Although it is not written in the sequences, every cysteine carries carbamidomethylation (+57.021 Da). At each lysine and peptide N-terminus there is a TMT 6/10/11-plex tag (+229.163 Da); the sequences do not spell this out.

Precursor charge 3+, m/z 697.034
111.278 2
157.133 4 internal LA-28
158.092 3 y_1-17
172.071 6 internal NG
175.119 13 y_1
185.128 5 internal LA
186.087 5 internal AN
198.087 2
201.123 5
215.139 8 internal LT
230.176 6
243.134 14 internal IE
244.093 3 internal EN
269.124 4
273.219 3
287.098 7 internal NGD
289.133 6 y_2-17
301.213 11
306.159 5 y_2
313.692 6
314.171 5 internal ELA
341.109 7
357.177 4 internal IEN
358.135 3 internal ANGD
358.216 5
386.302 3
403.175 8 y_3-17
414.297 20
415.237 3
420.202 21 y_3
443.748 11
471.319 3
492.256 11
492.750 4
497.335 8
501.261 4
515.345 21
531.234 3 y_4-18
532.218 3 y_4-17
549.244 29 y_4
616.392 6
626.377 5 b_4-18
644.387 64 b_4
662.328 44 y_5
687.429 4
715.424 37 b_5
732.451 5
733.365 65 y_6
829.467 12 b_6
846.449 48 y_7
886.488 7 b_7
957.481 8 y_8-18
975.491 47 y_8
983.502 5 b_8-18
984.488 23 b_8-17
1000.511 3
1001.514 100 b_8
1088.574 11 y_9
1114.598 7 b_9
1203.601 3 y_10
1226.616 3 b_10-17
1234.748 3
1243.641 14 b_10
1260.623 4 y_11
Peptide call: ALTEANGDIELAIENMR - almost certain
Theoretical neutral mass: 2088.0724 Da | Matched intensity: 80% | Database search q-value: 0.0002 | Protein: Elongation factor Ts (tsf, P0A6P3) | Location: 26-42 | Observed mass: 2088.080 Da | Order not fixed by the main ion series: A1-E4

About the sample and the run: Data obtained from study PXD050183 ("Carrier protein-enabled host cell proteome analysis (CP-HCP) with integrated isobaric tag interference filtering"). Taxon: Escherichia coli. Sample conditions: strain: DH5-alpha; material: cell lysate digest; medium: LB broth. Cleavage enzyme: trypsin. MS instrument: Orbitrap Fusion | fragmentation: HCD.